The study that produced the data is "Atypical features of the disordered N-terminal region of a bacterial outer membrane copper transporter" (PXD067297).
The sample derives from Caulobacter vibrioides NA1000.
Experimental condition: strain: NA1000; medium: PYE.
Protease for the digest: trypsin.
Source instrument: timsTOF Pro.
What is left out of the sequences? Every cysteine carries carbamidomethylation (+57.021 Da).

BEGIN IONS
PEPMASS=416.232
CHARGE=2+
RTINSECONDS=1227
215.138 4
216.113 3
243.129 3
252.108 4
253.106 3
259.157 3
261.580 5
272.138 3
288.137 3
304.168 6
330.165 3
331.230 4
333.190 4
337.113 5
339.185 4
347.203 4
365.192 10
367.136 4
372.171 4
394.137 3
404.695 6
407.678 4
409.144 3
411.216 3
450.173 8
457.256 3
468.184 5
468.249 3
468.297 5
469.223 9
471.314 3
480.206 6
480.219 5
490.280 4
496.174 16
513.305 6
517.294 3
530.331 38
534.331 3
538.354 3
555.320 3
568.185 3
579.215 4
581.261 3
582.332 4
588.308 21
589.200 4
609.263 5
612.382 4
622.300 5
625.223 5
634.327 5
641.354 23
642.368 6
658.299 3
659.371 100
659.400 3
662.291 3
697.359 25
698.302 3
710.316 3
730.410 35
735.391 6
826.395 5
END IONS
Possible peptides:
1. TAELLER [strong, 85%]
PTMs: none
Formula: C35H62N10O13
Calculated mass: 830.4498 Da
Bond coverage: 3 of 6
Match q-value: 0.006
Observed mass: 830.449 Da
Order not fixed by the main ion series: L4-R7
Assignments:
513.31	y4-17
530.33	y4
641.35	y5-18
659.37	y5
730.41	y6